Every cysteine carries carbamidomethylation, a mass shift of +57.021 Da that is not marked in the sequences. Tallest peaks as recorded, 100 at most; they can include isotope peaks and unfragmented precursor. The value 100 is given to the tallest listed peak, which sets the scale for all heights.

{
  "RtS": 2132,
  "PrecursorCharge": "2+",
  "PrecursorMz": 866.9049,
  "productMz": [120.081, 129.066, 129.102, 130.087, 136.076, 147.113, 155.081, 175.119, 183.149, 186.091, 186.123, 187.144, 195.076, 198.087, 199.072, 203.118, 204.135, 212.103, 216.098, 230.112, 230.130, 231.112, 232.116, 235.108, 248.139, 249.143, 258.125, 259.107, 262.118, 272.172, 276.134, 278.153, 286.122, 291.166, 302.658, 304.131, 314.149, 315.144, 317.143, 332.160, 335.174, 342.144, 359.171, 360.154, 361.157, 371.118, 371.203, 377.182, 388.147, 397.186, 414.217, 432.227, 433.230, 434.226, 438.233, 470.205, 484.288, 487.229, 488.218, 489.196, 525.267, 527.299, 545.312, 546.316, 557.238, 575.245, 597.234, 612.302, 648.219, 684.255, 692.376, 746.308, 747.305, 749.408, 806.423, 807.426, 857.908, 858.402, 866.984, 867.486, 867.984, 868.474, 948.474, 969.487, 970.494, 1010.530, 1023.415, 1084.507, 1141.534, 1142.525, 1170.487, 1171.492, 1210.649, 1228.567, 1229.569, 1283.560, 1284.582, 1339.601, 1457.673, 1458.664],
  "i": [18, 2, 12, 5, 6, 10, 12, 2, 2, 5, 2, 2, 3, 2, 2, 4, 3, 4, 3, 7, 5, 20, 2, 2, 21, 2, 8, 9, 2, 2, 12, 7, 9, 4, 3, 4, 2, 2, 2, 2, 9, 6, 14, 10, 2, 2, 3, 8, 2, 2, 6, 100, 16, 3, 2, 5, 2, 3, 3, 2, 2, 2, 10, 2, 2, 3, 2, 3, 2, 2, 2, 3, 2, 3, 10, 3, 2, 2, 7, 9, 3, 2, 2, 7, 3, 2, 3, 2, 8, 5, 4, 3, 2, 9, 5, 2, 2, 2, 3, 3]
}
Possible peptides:
1) QFTQSGDYGGFLPGMK	99%
Modified residues: none; Taxon: Echinococcus multilocularis
Peak labels: 120.081 -> imm. F, 129.102 -> y1-H2O, 130.087 -> y1-NH3, 136.076 -> imm. Y, 147.113 -> y1, 155.081 -> internal PG, 198.087 -> internal QS-H2O, 212.103 -> internal TQ-H2O, 216.098 -> internal QS, 230.112 -> internal TQ, 248.139 -> a2, 249.143 -> a2 iso1, 258.125 -> b2-H2O, 259.107 -> b2-NH3, 262.118 -> internal GGF, 276.134 -> b2, 278.153 -> y2, 286.122 -> internal PGM, 317.143 -> internal TQS, 335.174 -> y3, 359.171 -> b3-H2O, 360.154 -> b3-NH3, 361.157 -> b3-NH3 iso1, 377.182 -> b3, 388.147 -> internal QSGD, 414.217 -> y4-H2O, 432.227 -> y4, 433.230 -> y4 iso1, 487.229 -> b4-H2O, 488.218 -> b4-NH3, 545.312 -> y5, 546.316 -> y5 iso1, 575.245 -> b5-NH3, 692.376 -> y6, 746.308 -> b7-H2O, 749.408 -> y7, 806.423 -> y8, 807.426 -> y8 iso1, 969.487 -> y9, 970.494 -> y9 iso1, 1023.415 -> b10-H2O, 1084.507 -> y10, 1141.534 -> y11, 1170.487 -> b11-H2O, 1171.492 -> b11-H2O iso1, 1228.567 -> y12, 1229.569 -> y12 iso1, 1283.560 -> b12-H2O, 1339.601 -> y13-NH3, 1457.673 -> y14, 1458.664 -> y14 iso1

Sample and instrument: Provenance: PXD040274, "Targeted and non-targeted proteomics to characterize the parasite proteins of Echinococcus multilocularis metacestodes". Origin (species): Echinococcus multilocularis. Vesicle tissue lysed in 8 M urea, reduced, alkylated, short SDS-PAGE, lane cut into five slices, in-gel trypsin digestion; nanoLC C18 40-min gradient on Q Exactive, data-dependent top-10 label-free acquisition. Experimental condition: material: metacestode vesicle tissue; method: nanoLC C18, Q Exactive, data-dependent label-free. The protein sample was treated with trypsin for digestion. The experiment used HCD for fragmentation.